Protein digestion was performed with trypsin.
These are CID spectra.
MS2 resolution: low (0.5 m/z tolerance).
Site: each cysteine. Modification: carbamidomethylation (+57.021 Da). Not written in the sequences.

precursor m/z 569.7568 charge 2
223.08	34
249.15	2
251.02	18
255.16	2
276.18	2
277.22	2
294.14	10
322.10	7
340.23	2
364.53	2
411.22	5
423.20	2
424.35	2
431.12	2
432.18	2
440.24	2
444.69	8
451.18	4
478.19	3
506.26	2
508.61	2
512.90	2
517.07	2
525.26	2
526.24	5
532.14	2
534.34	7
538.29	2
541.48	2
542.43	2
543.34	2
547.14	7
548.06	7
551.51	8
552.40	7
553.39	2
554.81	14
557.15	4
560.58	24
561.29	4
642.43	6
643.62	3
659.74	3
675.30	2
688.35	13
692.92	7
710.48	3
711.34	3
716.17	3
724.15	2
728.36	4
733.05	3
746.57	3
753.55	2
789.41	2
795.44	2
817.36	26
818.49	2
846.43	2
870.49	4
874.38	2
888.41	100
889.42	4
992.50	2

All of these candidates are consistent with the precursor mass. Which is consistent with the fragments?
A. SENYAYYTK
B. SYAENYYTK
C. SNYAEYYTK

SYAENYYTK, candidate B. Series b and y, matched ions: 4 for A, 11 for B and 4 for C.

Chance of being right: 99%
Peak assignments:
411.22  y3+
688.35  y5+
817.36  y6+
888.41  y7+
444.69  y7++
526.24  y8++
251.02  b2+
322.10  b3+
451.18  b4+
728.36  b6+
992.50  b8+
870.49  y7-H2O+
547.14  b5-H2O+
711.34  b6-NH3+
223.08  a2+
294.14  a3+
560.58  precursor-H2O++
818.49  y6+ isotope
889.42  y7+ isotope